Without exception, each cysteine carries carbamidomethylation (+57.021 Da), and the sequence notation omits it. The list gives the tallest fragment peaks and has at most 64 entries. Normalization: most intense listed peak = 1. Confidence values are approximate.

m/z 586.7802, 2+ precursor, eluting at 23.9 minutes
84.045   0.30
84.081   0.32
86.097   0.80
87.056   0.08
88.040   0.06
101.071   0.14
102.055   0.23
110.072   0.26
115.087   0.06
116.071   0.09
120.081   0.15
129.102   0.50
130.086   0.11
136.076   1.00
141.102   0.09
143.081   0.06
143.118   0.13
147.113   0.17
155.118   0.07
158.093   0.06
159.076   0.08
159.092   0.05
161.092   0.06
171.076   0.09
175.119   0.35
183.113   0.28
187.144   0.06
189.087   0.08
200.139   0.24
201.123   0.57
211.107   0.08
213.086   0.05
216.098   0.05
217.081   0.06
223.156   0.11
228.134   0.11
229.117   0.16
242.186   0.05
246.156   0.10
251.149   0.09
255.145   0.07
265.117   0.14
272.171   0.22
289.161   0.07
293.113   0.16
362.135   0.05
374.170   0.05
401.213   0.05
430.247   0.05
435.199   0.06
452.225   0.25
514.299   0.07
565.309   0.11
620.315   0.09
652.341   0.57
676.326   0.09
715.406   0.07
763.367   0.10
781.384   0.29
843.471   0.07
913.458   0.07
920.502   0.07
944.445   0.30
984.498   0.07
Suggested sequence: EVYESIYNR (prob. 0.90)
Molecular formula: C52H77N13O18 | Theoretical neutral mass: 1171.5510 Da | Mass error: -4.4 ppm | Backbone bonds with an ion: 7 of 8 | Protein match: Autophagy-related protein 2 homolog A (ATG2A, Q2TAZ0) | Location: 828-836
Peak annotations:
136.076 → immonium Y
86.097 → immonium L/I
201.123 → a2
652.341 → y5
175.119 → y1
944.445 → y7
84.045 → immonium E-H2O
781.384 → y6
452.225 → y3
102.055 → a1
293.113 → int(YE)
229.117 → b2
265.117 → int(YE-CO)
565.309 → y4
763.367 → y6-H2O
189.087 → int(ES-CO)
211.107 → b2-H2O
87.056 → immonium N
289.161 → y2
217.081 → int(ES)
435.199 → y3-NH3
158.093 → y1-NH3
374.170 → b3-H2O

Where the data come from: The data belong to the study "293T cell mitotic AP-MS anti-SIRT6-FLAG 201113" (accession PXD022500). Sample from Homo sapiens. The sample: strain: HEK293T; material: cells; treatment: paclitaxel (mitotic arrest); time: mitosis; medium: DMEM with 10% fetal bovine serum; extract: anti-FLAG immunoprecipitation, in-gel digest. Proteins were proteolysed with trypsin. Measured on Q Exactive HF (HCD).